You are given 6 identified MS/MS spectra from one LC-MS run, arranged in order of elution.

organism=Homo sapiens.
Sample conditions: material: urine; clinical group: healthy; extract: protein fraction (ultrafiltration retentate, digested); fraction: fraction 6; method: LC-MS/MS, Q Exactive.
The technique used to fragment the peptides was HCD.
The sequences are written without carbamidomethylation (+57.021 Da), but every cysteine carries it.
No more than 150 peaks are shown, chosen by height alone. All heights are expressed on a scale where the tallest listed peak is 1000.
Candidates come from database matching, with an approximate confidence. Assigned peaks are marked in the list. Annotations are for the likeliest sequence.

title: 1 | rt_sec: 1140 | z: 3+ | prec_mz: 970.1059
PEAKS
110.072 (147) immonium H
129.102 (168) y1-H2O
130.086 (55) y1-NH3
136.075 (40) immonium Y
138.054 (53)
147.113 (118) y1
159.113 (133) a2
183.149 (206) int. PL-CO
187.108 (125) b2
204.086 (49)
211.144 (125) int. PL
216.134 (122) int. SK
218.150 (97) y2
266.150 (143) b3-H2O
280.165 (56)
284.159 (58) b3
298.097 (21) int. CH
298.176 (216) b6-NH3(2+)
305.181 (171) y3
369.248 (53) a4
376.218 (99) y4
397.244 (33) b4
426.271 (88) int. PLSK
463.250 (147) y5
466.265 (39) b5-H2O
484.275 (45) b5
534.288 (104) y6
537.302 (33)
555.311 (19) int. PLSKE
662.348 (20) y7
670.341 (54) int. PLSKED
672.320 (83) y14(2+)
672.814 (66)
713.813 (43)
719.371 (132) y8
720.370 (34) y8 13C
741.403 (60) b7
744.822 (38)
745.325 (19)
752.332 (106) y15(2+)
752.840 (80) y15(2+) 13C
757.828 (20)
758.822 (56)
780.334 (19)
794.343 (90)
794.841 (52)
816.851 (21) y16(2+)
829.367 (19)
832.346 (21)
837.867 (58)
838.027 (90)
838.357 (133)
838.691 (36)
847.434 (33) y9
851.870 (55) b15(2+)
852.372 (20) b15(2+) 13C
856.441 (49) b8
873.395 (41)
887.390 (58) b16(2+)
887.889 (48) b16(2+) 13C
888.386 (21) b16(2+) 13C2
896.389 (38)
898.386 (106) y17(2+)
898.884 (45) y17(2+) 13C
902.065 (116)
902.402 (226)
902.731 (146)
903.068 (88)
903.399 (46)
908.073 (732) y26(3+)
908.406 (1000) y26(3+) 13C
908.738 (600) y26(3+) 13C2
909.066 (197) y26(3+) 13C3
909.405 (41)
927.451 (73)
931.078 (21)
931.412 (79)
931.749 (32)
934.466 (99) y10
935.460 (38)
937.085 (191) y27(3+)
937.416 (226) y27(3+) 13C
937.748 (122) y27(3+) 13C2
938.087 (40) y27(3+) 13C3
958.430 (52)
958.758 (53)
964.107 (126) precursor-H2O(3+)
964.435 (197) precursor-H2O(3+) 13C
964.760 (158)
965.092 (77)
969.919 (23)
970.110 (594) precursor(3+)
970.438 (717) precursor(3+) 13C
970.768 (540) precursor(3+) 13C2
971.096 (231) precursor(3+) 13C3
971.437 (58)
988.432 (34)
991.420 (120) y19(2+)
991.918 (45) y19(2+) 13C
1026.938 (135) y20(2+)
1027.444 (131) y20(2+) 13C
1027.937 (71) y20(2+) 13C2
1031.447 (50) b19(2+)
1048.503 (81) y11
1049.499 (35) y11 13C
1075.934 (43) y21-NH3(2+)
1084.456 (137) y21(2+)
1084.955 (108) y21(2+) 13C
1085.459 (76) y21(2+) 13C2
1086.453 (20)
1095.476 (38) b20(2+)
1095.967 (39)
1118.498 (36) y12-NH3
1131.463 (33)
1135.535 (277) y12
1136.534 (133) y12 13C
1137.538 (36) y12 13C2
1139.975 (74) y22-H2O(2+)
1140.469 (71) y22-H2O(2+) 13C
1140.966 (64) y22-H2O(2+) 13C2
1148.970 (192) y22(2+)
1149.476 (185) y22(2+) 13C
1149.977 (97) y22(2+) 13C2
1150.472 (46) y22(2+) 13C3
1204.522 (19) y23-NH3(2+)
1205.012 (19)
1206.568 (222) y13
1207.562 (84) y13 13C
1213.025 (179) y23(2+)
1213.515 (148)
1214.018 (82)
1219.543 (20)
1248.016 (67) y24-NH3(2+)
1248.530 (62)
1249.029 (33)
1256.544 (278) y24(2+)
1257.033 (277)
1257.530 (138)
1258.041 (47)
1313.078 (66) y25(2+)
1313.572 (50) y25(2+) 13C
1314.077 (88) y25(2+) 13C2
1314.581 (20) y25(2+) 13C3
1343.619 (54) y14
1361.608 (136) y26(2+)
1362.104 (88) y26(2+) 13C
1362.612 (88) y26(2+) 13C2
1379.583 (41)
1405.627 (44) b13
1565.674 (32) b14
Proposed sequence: VSPLSKEDAGEYECHASNSQGQASASAK
Probability: 99%
Modified residues: only the fixed ones
Share of listed intensity explained: 80%
Species: Homo sapiens

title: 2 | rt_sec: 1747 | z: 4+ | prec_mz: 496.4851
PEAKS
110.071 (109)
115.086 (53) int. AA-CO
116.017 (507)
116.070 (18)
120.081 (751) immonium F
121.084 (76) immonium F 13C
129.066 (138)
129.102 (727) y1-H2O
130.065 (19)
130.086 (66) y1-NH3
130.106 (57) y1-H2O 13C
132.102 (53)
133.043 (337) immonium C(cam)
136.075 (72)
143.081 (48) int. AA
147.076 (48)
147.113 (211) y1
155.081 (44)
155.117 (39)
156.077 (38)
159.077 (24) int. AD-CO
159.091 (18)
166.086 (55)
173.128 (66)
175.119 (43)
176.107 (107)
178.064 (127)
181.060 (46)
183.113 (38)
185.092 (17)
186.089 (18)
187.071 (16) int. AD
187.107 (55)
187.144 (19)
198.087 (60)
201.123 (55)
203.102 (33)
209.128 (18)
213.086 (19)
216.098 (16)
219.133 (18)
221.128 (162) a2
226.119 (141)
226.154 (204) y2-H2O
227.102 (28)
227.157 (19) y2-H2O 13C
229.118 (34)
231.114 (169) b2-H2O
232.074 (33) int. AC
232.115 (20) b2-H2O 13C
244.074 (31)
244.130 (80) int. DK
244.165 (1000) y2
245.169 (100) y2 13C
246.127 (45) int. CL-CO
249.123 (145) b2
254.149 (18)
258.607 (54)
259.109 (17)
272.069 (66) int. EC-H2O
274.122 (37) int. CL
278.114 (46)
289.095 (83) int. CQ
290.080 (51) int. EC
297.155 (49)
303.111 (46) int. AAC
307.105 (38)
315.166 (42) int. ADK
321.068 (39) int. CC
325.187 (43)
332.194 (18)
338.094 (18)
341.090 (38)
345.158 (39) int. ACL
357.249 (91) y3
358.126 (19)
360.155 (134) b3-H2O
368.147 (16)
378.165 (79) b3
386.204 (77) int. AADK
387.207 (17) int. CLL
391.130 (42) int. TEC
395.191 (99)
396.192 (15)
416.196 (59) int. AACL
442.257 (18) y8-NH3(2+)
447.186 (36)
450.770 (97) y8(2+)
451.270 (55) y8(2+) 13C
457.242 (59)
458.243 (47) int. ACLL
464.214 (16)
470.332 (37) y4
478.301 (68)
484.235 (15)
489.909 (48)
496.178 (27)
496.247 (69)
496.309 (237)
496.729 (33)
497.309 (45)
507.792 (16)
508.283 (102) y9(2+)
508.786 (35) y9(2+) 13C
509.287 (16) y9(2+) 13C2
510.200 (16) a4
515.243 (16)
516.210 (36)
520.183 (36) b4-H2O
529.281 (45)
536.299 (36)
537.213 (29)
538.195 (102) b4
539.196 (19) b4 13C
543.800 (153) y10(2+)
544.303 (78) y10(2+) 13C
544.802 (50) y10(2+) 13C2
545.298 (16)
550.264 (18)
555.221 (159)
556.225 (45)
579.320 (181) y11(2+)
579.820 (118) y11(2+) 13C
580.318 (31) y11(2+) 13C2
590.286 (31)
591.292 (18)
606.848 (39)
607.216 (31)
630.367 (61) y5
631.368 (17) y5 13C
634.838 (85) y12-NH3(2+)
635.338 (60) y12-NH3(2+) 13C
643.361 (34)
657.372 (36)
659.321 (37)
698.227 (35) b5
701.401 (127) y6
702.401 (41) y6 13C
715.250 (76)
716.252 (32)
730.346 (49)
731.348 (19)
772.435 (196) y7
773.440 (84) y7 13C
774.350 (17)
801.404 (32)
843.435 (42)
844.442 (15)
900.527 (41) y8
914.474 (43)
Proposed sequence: FTECCQAADKAACLLPK
Probability: 99%
Modified residues: only the fixed ones
Share of listed intensity explained: 63%
Species: Homo sapiens

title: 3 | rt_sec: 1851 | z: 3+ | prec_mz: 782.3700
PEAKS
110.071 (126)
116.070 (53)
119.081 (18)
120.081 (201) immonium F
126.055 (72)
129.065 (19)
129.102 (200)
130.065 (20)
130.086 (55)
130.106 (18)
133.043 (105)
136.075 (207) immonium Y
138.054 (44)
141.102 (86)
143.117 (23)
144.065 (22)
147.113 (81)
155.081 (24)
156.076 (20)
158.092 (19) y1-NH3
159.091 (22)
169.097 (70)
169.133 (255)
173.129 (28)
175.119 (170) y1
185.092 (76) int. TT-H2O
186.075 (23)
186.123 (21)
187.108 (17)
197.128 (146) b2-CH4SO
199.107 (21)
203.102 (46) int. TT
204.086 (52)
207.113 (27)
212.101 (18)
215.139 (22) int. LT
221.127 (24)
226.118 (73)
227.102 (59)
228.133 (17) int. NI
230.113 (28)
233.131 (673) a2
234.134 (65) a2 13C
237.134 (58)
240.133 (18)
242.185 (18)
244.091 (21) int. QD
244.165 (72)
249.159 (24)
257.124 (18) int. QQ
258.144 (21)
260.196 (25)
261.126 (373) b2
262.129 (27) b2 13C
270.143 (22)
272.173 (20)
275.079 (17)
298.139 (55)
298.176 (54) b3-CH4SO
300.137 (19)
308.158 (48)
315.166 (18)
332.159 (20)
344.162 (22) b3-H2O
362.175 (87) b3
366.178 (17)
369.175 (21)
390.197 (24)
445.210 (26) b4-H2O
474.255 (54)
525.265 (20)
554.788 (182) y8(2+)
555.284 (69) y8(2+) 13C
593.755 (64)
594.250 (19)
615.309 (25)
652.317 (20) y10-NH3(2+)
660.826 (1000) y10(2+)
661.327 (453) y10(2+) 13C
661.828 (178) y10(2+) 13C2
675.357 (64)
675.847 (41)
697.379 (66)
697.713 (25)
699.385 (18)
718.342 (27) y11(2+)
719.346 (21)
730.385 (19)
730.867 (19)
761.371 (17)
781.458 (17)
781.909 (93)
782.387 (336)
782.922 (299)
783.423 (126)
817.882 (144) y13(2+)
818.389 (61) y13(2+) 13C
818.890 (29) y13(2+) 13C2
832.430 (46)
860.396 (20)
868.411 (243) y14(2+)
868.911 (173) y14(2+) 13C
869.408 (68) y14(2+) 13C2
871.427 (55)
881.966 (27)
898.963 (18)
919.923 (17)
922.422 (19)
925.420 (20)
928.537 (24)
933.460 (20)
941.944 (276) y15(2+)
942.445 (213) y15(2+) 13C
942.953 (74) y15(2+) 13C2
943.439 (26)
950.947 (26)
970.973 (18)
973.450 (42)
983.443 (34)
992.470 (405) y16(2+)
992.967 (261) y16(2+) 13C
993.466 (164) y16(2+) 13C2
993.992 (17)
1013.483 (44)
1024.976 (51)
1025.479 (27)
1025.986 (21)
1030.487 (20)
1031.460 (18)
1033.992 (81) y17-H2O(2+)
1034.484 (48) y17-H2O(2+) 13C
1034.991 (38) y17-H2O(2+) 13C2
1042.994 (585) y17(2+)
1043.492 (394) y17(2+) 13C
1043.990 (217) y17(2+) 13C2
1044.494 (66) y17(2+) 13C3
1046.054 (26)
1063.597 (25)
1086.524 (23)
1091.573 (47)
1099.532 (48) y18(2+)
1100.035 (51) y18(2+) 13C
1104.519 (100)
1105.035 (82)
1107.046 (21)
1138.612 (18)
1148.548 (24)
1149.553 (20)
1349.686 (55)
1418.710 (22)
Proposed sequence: M(+15.99)LTTFTAQDPDRYMQQNIR
Probability: 99%
Modified residues: oxidation on M1
Share of listed intensity explained: 63%
Species: Homo sapiens

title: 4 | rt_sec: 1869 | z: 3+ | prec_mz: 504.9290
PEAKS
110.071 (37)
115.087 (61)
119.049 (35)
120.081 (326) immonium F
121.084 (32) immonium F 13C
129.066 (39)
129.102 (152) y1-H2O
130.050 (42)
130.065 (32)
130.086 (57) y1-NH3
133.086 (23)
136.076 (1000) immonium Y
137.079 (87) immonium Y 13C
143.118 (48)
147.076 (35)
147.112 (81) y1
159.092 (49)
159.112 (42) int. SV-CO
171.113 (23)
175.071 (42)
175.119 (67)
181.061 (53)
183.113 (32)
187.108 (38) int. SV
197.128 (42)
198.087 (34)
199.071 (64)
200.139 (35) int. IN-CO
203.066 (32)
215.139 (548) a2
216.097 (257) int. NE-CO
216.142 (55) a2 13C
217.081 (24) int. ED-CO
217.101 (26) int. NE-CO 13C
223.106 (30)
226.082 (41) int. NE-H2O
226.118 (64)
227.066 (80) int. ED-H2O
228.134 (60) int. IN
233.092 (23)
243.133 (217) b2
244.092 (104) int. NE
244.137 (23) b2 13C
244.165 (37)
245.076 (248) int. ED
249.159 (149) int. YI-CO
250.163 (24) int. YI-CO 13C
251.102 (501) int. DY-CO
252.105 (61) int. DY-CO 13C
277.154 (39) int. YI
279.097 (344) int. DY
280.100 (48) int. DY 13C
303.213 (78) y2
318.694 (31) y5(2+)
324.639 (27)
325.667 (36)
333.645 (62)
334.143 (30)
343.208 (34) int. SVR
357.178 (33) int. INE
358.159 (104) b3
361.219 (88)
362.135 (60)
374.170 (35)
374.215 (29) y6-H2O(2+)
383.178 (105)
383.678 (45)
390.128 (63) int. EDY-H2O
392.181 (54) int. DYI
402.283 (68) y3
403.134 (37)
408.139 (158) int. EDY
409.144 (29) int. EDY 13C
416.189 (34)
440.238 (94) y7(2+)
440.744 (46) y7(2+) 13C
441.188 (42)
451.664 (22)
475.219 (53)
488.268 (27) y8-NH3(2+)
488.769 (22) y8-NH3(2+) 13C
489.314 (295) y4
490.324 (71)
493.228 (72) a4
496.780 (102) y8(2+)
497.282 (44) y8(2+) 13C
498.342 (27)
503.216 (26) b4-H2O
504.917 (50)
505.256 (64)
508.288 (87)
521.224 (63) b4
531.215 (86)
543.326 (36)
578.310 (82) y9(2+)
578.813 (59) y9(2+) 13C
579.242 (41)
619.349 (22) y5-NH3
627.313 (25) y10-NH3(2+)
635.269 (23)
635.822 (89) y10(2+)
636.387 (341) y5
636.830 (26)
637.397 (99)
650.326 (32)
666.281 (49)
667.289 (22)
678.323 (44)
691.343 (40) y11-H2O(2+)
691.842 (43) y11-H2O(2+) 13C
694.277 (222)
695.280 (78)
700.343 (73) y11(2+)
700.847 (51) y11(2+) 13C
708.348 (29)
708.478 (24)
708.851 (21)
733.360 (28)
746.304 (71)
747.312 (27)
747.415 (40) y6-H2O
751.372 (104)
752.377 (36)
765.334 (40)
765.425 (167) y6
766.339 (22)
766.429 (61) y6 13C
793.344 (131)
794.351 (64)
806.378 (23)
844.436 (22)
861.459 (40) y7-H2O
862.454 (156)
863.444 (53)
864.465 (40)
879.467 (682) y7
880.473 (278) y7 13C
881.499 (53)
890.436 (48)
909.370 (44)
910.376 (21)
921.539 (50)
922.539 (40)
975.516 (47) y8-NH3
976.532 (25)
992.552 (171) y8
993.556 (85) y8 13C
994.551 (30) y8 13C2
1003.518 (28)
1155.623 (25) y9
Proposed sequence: IEDYINEFSVRK
Probability: 99%
Modified residues: none
Share of listed intensity explained: 69%
Species: Homo sapiens

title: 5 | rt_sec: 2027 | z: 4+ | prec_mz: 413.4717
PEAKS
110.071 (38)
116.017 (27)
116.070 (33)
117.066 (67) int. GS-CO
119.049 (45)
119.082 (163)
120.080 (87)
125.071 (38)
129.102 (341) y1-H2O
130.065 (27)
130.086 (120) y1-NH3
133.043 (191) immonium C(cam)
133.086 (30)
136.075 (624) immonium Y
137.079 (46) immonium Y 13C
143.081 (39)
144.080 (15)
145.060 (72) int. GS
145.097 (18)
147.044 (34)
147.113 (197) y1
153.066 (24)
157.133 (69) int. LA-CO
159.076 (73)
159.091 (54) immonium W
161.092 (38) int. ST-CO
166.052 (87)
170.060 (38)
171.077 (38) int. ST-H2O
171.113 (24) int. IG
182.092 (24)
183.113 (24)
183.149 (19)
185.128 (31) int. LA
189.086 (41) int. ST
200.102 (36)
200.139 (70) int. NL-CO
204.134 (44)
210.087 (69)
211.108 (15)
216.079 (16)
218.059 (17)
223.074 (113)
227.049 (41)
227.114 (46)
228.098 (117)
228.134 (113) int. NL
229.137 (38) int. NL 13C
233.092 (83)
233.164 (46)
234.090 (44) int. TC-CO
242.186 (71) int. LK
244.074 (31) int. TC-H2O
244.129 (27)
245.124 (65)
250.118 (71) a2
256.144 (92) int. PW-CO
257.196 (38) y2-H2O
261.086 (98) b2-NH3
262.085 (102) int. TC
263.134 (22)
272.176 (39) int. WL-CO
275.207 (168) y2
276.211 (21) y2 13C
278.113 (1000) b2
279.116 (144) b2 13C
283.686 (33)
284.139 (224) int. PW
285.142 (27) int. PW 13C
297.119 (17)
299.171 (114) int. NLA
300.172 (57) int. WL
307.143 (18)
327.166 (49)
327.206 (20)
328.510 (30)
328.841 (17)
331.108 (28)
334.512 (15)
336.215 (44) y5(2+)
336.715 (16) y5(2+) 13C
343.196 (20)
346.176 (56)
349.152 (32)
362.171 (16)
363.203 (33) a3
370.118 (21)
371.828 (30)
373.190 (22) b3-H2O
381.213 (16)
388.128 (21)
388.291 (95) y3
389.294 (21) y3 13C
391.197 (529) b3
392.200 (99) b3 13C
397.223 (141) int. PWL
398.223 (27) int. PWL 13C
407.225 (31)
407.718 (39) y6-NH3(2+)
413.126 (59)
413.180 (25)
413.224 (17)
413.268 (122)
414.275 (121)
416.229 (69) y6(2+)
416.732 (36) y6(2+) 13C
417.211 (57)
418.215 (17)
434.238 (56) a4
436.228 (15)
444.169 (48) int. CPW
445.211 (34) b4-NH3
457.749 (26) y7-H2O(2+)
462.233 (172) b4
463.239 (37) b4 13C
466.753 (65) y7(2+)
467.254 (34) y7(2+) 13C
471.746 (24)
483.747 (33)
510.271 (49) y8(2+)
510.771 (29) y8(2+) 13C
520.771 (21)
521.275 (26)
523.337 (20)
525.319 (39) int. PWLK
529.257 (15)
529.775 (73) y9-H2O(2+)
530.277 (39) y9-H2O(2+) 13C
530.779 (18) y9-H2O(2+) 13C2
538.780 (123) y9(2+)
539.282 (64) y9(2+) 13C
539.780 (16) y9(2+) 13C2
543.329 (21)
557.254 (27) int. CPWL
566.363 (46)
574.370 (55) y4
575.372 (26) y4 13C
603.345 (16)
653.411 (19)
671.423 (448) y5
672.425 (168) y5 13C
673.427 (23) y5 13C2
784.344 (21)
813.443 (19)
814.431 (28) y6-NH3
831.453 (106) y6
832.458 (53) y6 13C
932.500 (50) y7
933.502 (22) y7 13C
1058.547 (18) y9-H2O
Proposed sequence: YNLAIGSTCPWLKK
Probability: 99%
Modified residues: only the fixed ones
Share of listed intensity explained: 73%
Species: Homo sapiens

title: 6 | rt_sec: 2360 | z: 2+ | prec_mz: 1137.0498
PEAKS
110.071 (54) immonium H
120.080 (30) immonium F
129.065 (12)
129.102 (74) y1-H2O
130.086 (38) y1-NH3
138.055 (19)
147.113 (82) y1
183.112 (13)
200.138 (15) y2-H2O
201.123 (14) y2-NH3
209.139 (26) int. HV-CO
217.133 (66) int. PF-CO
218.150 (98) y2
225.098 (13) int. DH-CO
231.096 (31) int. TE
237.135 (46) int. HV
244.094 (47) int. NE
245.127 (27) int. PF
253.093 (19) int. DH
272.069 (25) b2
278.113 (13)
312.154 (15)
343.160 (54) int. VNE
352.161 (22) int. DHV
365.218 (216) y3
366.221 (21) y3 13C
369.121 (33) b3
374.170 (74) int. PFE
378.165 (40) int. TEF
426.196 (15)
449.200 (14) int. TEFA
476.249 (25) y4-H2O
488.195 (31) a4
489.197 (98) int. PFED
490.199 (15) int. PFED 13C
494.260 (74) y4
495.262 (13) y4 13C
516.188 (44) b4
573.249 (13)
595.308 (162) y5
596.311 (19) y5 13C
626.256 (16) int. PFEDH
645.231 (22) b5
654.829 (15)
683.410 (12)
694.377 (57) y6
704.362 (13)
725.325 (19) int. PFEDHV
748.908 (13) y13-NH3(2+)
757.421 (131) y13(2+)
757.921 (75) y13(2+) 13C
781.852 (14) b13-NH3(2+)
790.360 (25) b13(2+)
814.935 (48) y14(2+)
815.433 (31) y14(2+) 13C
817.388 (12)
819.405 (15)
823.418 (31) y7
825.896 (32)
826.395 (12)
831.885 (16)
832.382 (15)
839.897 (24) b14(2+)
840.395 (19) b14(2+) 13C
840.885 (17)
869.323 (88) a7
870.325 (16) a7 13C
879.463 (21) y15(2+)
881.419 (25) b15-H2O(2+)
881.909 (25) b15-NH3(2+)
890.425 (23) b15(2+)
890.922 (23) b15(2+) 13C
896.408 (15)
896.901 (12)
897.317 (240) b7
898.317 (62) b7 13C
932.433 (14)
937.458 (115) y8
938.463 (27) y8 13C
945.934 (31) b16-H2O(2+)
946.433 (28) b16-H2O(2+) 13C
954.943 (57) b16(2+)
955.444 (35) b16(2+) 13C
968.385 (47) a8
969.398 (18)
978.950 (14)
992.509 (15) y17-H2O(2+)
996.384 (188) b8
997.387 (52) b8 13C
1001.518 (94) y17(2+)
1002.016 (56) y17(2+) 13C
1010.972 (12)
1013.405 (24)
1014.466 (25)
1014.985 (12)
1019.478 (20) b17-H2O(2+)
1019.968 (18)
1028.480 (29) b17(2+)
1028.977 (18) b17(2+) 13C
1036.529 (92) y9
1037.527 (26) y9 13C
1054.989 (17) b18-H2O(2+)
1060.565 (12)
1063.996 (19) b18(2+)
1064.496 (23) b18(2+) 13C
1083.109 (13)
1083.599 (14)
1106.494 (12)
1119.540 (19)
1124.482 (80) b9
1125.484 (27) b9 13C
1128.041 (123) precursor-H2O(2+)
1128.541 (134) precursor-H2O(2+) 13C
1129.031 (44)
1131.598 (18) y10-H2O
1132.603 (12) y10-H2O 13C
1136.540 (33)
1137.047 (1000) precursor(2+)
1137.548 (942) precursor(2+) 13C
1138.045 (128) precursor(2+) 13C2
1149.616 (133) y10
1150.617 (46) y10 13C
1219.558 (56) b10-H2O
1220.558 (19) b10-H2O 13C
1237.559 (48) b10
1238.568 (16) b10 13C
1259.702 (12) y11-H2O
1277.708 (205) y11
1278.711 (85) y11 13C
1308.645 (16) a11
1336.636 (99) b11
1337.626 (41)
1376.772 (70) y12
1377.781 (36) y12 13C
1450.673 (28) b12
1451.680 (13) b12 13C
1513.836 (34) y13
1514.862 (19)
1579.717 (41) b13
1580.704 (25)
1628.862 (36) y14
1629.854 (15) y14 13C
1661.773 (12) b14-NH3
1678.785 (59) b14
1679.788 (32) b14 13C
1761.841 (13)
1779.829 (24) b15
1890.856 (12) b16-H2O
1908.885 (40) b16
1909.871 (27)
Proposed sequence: (-17.03)-QCPFEDHVKLVNEVTEFAK
Probability: 99%
Modified residues: cyclisation to pyroglutamate on the N-terminus
Share of listed intensity explained: 91%
Species: Homo sapiens